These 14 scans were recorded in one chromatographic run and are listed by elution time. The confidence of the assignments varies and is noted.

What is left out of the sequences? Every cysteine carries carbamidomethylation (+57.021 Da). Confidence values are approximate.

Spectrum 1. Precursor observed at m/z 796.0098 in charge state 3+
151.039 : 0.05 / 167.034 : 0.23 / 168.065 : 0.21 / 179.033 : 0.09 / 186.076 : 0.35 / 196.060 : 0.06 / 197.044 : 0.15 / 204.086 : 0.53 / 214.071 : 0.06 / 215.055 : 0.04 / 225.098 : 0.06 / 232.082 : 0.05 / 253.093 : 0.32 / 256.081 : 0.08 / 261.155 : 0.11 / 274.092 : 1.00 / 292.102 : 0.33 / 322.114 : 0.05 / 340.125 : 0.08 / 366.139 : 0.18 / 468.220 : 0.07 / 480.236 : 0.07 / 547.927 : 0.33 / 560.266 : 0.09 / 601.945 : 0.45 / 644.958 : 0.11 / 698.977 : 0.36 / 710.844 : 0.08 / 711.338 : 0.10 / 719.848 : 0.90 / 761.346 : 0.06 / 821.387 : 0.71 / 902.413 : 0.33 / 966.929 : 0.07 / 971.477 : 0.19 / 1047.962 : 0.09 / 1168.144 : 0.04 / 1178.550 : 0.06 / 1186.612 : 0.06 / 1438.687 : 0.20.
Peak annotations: y2 +NK (261.155), y5 +PSD (560.266), y7 +SN (761.346), y9 +PI (971.477), y11 +SK (1186.612), b2 +DH (253.093), b3 +S (340.125), b4 +K (468.220), b11 (1178.550), b3-H2O (322.114), b9-NH3^2+ (480.236), a2 (225.098), ox HexNAc-2H2O (168.065), ox HexNAc-H2O (186.076), ox HexNAc (204.086), ox NeuAc-H2O (274.092), ox NeuAc (292.102), ox HexHexNAc (366.139), Y1^3+ (547.927), Y0^2+ (719.848), Y1^2+ (821.387), Y0 (1438.687)
Rank 1: DHSKPISNPSDNK + O-linked sugar of composition HexNAc1Hex1NeuAc2 (+947.323 Da) (site open)
Assignment confidence: 0.90

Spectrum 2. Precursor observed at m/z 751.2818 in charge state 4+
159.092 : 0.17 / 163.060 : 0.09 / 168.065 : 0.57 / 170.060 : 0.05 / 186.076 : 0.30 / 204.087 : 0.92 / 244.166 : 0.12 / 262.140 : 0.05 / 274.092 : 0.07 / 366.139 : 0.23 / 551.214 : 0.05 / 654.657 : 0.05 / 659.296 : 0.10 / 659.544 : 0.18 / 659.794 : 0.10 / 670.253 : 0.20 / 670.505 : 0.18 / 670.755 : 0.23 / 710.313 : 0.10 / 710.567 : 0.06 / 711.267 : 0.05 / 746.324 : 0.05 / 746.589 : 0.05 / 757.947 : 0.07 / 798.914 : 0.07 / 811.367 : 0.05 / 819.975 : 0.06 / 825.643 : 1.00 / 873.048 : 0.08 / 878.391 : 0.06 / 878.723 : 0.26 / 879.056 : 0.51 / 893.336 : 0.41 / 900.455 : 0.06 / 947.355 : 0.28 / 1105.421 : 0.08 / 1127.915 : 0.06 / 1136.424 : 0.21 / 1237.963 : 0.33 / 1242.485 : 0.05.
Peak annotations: y2 +DK (262.140), y4 +CE (551.214), y9 (1105.421), y10 +H (1242.485), ox HexNAc-2H2O (168.065), ox HexNAc-H2O (186.076), ox HexNAc (204.087), ox HexHexNAc (366.139), Y2^4+ (670.253), Y0^3+ (757.947), Y1^3+ (825.643), Y2^3+ (893.336), Y3^3+ (947.355), Y0^2+ (1136.424), Y1^2+ (1237.963), immonium W (159.092), Y2^4+ isotope (670.505), Y2^4+ 2nd isotope (670.755)
Rank 1: WGQN(HexNAc2Hex2)CSCHHGGYYNCEDK
Assignment confidence: 0.90

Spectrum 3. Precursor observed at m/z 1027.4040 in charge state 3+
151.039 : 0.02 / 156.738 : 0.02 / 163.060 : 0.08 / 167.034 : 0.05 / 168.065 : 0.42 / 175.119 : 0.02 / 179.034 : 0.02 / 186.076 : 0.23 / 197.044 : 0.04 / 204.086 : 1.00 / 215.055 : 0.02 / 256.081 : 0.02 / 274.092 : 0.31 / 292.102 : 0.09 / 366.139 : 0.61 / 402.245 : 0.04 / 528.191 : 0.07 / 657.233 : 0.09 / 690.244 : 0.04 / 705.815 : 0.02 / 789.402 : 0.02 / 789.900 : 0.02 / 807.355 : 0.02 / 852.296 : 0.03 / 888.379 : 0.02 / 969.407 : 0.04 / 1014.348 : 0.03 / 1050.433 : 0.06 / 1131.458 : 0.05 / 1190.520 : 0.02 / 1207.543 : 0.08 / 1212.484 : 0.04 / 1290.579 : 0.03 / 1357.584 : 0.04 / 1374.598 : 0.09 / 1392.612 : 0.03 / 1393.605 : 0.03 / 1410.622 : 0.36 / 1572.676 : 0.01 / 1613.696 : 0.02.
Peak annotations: y1 +R (175.119), y3 +LN (402.245), ox HexNAc-2H2O (168.065), ox HexNAc-H2O (186.076), ox HexNAc (204.086), ox NeuAc-H2O (274.092), ox NeuAc (292.102), ox HexHexNAc (366.139), ox Hex2HexNAc (528.191), ox HexHexNAcNeuAc (657.233), Y1^2+ (705.815), Y2^2+ (807.355), Y3^2+ (888.379), Y4^2+ (969.407), Y5^2+ (1050.433), Y0 (1207.543), Y1 (1410.622), Y2 (1613.696)
Rank 1: N(HexNAc3Hex6NeuAc1)NSNNFDLNR
Assignment confidence: 0.90

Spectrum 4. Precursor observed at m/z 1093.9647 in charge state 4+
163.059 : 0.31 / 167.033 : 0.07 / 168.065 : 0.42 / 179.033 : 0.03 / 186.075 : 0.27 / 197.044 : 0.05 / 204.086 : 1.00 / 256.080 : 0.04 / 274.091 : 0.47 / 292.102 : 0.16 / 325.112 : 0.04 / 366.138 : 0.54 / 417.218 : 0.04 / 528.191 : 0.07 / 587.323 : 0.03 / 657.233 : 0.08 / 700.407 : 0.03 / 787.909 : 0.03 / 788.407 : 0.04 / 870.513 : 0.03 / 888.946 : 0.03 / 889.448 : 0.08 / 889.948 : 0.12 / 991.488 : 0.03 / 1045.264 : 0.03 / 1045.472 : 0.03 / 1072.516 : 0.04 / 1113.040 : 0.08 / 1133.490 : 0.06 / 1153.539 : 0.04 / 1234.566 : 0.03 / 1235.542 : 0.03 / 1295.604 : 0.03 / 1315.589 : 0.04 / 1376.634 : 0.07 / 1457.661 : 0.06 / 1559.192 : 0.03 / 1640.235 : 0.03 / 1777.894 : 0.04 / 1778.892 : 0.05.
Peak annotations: -
Rank 1: no reliable match

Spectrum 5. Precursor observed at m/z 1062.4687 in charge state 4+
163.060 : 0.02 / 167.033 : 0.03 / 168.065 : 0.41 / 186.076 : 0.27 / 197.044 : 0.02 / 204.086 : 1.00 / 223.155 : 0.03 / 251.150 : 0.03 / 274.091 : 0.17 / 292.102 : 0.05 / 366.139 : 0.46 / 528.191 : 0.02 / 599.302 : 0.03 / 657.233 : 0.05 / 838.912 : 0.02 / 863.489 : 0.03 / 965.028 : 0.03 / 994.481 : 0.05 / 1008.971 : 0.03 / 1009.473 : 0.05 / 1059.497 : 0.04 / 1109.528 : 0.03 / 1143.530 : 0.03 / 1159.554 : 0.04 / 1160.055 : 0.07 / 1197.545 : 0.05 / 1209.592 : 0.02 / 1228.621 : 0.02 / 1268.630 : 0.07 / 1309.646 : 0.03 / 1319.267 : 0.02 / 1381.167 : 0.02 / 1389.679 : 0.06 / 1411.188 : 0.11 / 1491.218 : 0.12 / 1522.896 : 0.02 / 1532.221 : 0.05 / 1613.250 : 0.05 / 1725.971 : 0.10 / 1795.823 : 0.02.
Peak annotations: -
Rank 1: unknown

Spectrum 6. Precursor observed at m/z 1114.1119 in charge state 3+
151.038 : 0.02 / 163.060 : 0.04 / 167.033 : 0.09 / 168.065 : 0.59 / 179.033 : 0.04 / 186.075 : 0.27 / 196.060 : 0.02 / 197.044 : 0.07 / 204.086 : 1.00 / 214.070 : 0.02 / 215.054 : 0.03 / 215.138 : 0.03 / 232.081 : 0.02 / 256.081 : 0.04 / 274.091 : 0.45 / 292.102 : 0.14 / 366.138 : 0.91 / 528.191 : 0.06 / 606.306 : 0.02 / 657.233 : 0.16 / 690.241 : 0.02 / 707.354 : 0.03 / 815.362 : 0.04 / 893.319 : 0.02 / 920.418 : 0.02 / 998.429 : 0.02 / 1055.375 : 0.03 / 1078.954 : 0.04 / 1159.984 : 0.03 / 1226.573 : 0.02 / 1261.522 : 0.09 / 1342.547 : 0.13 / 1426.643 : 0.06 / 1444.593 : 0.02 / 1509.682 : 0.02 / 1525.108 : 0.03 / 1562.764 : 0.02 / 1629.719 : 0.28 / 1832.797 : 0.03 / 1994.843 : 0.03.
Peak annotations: -
Rank 1: no peptide assigned

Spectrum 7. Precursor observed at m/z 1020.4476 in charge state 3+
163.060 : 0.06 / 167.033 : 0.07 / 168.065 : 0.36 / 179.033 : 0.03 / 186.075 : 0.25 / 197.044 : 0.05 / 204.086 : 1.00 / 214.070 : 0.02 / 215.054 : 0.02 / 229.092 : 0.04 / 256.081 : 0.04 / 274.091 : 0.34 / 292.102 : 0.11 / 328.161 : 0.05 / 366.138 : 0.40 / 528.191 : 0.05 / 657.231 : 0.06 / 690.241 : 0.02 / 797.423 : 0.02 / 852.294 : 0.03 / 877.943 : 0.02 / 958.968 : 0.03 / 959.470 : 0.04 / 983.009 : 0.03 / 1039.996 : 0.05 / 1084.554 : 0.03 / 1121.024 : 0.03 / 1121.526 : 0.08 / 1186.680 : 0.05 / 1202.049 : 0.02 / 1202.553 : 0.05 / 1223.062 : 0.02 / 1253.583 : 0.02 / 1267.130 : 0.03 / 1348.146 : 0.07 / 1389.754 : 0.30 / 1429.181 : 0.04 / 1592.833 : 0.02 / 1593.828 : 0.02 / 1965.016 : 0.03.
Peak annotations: b2 +NN (229.092), b3 +V (328.161), ox HexNAc-2H2O (168.065), ox HexNAc-H2O (186.075), ox HexNAc (204.086), ox NeuAc-H2O (274.091), ox NeuAc (292.102), ox HexHexNAc (366.138), ox Hex2HexNAc (528.191), ox HexHexNAcNeuAc (657.231), Y3^2+ (877.943), Y4^2+ (958.968), Y5^2+ (1039.996), Y0 (1186.680), Y1 (1389.754), Y2 (1592.833), Y4^2+ isotope (959.470), Y2 isotope (1593.828)
Rank 1: NNVITLN(HexNAc3Hex6NeuAc1)ITGK
Assignment confidence: 0.90

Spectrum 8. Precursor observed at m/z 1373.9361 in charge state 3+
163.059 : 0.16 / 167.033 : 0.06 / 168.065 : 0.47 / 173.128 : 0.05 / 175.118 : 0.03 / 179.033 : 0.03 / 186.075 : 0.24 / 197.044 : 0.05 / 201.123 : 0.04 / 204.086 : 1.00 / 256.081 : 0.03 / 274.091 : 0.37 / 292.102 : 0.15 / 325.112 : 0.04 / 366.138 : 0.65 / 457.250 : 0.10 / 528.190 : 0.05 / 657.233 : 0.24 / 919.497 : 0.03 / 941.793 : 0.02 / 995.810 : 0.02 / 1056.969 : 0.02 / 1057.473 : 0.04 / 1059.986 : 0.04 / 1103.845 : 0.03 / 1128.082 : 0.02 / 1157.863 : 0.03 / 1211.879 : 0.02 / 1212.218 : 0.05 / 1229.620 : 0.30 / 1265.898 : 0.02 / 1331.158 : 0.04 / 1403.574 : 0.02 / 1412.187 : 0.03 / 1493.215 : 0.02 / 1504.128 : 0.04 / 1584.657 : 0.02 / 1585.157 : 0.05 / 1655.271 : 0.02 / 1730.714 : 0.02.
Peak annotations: y1 +R (175.118), y4 +PAN (457.250), y8 (919.497), b2 +TV (201.123), a2 (173.128), ox HexNAc-2H2O (168.065), ox HexNAc-H2O (186.075), ox HexNAc (204.086), ox HexHexNAc (366.138), ox Hex2HexNAc (528.190), Y3^3+ (941.793), Y4^3+ (995.810), Y0^2+ (1128.082), Y1^2+ (1229.620), Y2^2+ (1331.158), Y3^2+ (1412.187), Y4^2+ (1493.215)
Rank 1: TVLTPATNHMGNVTFTIPANR, glycosylated (about 1865 Da of glycan, composition uncertain)
Assignment confidence: 0.90

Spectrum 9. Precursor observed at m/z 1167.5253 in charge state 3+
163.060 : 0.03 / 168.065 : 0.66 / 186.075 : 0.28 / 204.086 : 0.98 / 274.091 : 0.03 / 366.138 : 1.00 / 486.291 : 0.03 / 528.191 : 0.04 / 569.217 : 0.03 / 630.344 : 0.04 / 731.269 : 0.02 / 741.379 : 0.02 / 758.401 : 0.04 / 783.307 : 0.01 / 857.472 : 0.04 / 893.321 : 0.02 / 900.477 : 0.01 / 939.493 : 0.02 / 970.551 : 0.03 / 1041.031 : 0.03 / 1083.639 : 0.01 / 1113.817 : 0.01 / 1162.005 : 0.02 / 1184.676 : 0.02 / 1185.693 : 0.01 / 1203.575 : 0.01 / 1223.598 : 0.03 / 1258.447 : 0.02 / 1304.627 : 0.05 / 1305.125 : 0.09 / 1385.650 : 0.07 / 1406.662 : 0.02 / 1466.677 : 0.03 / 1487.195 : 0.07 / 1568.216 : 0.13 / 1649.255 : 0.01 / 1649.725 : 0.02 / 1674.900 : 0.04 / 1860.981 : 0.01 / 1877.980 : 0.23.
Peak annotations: y4 (486.291), y6 +GS (630.344), y7 +Q (758.401), y8 +V (857.472), y9 +L (970.551), y10 +L (1083.639), y11 +T (1184.676), y7-NH3 (741.379), b8-NH3 (900.477), ox HexNAc-2H2O (168.065), ox HexNAc-H2O (186.075), ox HexNAc (204.086), ox HexHexNAc (366.138), ox Hex2HexNAc (528.191), Y1^2+ (939.493), Y2^2+ (1041.031), Y0 (1674.900), Y1 (1877.980)
Rank 1: TQN(HexNAc5Hex5)FTLLVQGSPELK
Assignment confidence: 0.90

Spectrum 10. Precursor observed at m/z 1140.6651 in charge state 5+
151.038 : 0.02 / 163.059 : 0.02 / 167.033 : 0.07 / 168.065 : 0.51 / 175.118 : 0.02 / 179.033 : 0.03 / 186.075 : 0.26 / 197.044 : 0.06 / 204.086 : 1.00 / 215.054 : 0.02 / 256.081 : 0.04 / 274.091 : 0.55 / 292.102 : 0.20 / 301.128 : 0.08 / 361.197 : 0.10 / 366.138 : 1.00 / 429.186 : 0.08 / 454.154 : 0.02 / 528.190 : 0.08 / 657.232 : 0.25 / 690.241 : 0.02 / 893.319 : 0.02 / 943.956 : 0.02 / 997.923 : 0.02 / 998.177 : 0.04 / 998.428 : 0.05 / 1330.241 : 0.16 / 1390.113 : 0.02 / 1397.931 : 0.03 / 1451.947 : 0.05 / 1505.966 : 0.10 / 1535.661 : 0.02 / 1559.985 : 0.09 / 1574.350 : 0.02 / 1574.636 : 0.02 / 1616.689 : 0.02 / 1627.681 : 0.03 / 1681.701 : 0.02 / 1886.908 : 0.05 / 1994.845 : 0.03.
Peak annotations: -
Rank 1: no reliable match

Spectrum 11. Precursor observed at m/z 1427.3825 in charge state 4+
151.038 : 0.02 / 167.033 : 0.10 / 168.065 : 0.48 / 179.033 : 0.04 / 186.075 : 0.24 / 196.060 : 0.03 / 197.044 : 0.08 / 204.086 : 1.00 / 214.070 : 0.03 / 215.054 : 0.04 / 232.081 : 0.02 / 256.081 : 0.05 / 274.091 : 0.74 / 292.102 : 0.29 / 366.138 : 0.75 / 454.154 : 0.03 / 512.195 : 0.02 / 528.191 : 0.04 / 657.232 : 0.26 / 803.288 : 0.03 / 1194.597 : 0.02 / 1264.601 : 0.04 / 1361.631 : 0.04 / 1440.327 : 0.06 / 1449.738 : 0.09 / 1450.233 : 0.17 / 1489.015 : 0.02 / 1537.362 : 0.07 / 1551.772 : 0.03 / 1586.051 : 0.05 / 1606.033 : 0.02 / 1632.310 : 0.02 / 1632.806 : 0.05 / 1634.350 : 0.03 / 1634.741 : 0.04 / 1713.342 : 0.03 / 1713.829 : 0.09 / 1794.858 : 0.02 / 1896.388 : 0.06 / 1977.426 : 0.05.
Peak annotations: -
Rank 1: no confident match

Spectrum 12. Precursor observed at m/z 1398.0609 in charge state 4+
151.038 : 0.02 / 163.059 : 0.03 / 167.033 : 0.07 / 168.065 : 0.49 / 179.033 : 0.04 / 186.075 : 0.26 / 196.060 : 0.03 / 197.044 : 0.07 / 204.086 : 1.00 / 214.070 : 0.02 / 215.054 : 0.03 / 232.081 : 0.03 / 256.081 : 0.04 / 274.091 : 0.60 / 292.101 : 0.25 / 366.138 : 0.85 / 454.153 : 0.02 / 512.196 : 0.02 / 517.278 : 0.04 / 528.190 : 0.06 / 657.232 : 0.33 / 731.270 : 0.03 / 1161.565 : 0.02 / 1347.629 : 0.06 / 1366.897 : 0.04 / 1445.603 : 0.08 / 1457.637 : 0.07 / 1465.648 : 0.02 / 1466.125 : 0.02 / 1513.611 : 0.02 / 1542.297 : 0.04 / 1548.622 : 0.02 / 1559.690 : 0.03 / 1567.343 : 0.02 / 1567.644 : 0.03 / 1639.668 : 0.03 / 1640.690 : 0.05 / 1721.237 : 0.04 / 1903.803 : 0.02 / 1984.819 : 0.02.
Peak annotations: -
Rank 1: unassigned

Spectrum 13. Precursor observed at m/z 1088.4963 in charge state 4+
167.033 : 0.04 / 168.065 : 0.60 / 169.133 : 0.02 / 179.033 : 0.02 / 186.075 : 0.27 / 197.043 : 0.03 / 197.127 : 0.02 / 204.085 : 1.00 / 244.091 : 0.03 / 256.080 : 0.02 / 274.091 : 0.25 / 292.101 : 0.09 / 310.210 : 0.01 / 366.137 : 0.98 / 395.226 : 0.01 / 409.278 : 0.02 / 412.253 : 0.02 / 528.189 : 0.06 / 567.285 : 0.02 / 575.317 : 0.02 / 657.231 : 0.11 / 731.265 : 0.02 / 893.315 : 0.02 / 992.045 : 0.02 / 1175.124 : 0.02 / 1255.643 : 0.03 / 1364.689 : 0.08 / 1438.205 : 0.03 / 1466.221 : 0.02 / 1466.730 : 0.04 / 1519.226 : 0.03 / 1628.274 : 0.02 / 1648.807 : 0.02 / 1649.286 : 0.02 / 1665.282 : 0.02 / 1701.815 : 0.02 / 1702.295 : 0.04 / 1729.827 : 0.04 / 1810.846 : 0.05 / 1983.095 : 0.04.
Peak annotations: -
Rank 1: none found

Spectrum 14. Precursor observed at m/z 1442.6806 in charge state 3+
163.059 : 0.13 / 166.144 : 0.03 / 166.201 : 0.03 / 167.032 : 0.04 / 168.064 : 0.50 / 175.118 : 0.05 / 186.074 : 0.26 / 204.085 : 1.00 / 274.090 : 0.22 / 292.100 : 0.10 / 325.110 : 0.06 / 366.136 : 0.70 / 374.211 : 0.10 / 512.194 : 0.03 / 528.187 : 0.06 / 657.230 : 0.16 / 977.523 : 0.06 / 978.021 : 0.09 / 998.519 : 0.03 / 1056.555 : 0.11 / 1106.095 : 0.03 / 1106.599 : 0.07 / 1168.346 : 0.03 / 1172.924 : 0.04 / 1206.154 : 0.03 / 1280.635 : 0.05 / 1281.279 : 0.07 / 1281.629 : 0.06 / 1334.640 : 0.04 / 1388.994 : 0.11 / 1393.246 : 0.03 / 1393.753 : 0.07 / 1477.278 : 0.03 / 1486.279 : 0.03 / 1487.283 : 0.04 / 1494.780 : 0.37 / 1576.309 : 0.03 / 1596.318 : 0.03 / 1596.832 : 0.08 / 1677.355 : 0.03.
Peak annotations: y1 +R (175.118), y3 +AQ (374.211), y9 (998.519), y18^2+ (977.523), y20^2+ +GT (1056.555), y21^2+ +V (1106.095), y23^2+ +SL (1206.154), ox HexNAc-2H2O (168.064), ox HexNAc-H2O (186.074), ox HexNAc (204.085), ox HexHexNAc (366.136), ox Hex2HexNAc (528.187), Y0^2+ (1393.246), Y1^2+ (1494.780), Y2^2+ (1596.318), Y3^2+ (1677.355), y18^2+ isotope (978.021), y21^2+ isotope (1106.599), Y0^2+ isotope (1393.753), Y2^2+ isotope (1596.832)
Rank 1: LNFSLVGTPLSAFGNLRPVLAEDAQR with an N-glycan of about 1541 Da, composition not settled
Assignment confidence: 0.90

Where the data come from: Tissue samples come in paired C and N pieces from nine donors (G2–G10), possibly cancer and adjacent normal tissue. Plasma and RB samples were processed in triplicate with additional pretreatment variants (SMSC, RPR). The protease here was trypsin. Note that fragmentation was by HCD.